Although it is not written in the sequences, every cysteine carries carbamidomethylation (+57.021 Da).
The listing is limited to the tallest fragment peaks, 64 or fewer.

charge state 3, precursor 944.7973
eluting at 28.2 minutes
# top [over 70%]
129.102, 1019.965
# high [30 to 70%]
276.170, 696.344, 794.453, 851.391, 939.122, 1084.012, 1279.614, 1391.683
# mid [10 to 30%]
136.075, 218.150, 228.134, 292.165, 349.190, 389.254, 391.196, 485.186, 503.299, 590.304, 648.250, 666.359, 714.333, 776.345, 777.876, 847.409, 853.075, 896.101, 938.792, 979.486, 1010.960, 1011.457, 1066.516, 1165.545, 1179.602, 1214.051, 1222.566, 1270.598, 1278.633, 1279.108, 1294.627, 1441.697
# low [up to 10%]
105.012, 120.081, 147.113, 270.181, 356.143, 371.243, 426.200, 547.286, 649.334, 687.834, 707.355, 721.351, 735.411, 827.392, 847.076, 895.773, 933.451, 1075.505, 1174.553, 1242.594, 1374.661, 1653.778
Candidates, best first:
1. FKLNYKPEEEYPDLSKHNNHMAK (prob. 99%)
Mods: none
Chemical formula: C127H190N34O38S
Precursor mass error: -0.0 ppm
Protein: Creatine kinase M-type (CKM, P06732)
Protein's organism: Homo sapiens
Marked peaks:
120.081,F immonium
129.102,y1-H2O
136.075,Y immonium
147.113,y1
218.150,y2
228.134,int LN
276.170,b2
292.165,int YK
349.190,y3
356.143,int PEE
371.243,b3-H2O
389.254,b3
391.196,int LNY
426.200,y7 2+
485.186,int PEEE
503.299,b4
590.304,y10 2+
648.250,int PEEEY
649.334,b5-NH3
666.359,b5
687.834,y12-NH3 2+
696.344,y12 2+
714.333,y6
721.351,b11 2+
777.876,y13 2+
794.453,b6
827.392,b13 2+
851.391,y7
853.075,y21 3+
895.773,y22 3+
896.101,y22 3+ isotope
938.792,precursor-H2O 3+
939.122,precursor-NH3 3+
979.486,y8
1010.960,y17-H2O 2+
1011.457,y17-NH3 2+
1019.965,y17 2+
1066.516,y9
1075.505,y18-NH3 2+
1084.012,y18 2+
1165.545,y19 2+
1179.602,y10
1214.051,y20-NH3 2+
1222.566,y20 2+
1242.594,b20 2+
1270.598,y21-NH3 2+
1278.633,b10
1279.108,y21 2+
1279.614,y21 2+ isotope
1294.627,y11
1374.661,y12-NH3
1391.683,y12
1441.697,b11
1653.778,b13

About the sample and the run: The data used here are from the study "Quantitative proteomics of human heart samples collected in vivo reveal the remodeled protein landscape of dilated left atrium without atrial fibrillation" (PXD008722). The sample material stems from Homo sapiens. Recorded for this sample: material: right atrium biopsy; clinical group: mitral valve regurgitation; fraction: 9. Peptides were produced with trypsin as the protease. The fragmentation method was HCD, and the measurements were made on Q Exactive.